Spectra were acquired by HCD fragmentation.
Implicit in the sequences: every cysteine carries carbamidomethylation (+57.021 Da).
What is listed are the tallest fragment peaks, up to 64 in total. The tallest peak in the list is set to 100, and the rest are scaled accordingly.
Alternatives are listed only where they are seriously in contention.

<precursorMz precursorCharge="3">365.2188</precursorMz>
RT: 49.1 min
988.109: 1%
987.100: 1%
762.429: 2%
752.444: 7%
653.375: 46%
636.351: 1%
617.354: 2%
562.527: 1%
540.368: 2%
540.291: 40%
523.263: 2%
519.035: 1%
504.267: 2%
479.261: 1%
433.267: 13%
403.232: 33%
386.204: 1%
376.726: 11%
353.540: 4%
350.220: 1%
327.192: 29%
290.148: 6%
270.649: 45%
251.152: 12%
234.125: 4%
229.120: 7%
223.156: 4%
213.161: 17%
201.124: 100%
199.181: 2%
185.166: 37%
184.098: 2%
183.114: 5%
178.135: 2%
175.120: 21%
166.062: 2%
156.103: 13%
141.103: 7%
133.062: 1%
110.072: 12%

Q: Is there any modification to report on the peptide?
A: No, none to report.

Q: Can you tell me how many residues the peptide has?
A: The peptide has 9 residues.

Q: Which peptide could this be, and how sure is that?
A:
1) DILVLHLDR [firm]

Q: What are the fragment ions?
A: y1 at 175.12; y2 at 290.15; y3 at 403.23; y4 at 540.29; y4^2+ at 270.65; y5 at 653.38; y5^2+ at 327.19; y6 at 752.44; y6^2+ at 376.73; y7^2+ at 433.27; b2 at 229.12; y3-NH3 at 386.20; y4-NH3 at 523.26; y5-NH3 at 636.35; a2 at 201.12; int LV-CO at 185.17; int LV at 213.16; int LH-CO at 223.16; int LH at 251.15; int VLH at 350.22; int LHLD at 479.26; imm(H) at 110.07